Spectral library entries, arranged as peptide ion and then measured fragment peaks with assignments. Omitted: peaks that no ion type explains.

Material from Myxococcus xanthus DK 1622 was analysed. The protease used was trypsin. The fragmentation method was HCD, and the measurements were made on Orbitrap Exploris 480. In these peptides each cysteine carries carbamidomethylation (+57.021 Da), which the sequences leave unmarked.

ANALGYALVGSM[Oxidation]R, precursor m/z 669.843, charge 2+
257.124,1.00 "b3";466.207,0.36 "y4";565.278,0.35 "y5";644.311,0.15 "b7-NH3"
678.362,0.25 "y6";749.397,0.43 "y7";848.468,0.17 "y8-CH4SO";905.484,0.50 "y9-CH4SO"
912.456,0.38 "y8";930.502,0.18 "b10";969.483,0.92 "y9";1082.556,0.26 "y10"
Confidence in the match: 0.99

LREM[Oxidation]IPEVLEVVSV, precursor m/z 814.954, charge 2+
286.177,0.07 "y3-H2O";304.186,0.07 "y3";326.171,0.07 "internal PEV";342.201,0.10 "internal EVL"
443.229,0.06 "b7^2";492.761,0.37 "b8^2";540.300,0.04 "b9-H2O^2";549.304,0.49 "b9^2"
568.297,0.12 "internal PEVLE";604.819,0.03 "b10-H2O^2";613.825,1.00 "b10^2";631.359,0.04 "a5"
659.354,0.22 "b5";663.360,0.24 "b11^2";667.367,0.06 "internal PEVLEV";756.410,0.04 "b6"
885.444,0.13 "b7";984.518,0.43 "b8";1097.606,0.20 "b9";1162.644,0.05 "b10-CH4SO"
1198.656,0.04 "a10";1226.645,0.56 "b10";1297.720,0.05 "a11";1325.712,0.33 "b11"
Confidence in the match: 0.90

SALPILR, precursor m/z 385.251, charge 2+
271.176,0.03 "y2-NH3";272.160,0.04 "b3";288.203,0.07 "y2";306.215,0.05 "y5^2"
324.228,0.01 "internal LPI";401.287,0.08 "y3";480.329,0.01 "y4-H2O";481.314,0.04 "y4-NH3"
498.340,1.00 "y4";611.424,0.15 "y5";682.463,0.02 "y6"
Confidence in the match: 0.99

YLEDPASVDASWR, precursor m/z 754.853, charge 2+
277.155,0.45 "b2";358.162,0.08 "internal LED";406.198,0.09 "b3";448.231,0.04 "y3"
470.224,0.02 "internal PASVD";485.744,0.03 "y9-H2O^2";494.746,0.25 "y9^2";519.268,0.13 "y4"
521.224,0.16 "b4";552.260,0.04 "y10^2";634.295,0.15 "y5";689.312,0.02 "b6"
733.365,0.11 "y6";820.395,0.19 "y7";875.421,0.02 "b8";891.433,0.13 "y8"
970.474,0.02 "y9-H2O";988.485,1.00 "y9";1103.512,0.32 "y10";1214.549,0.04 "y11-H2O"
1232.555,0.40 "y11"
Confidence in the match: 0.99

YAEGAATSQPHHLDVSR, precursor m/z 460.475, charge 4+
258.108,0.23 "internal AEG";361.220,0.23 "y3";363.699,0.30 "y6^2";432.228,0.27 "y7^2"
471.748,0.14 "y8-H2O^2";476.250,0.19 "y4";480.755,1.00 "y8^2";492.210,0.11 "b5"
535.781,0.15 "y9-H2O^2";536.273,0.35 "y9-NH3^2";588.299,0.47 "y10^2";638.824,0.48 "y11^2"
665.343,0.14 "y12-H2O^2";674.342,0.27 "y12^2";726.390,0.64 "y6";738.371,0.22 "y14^2"
863.456,0.12 "y7";960.503,0.37 "y8"
Confidence in the match: 0.99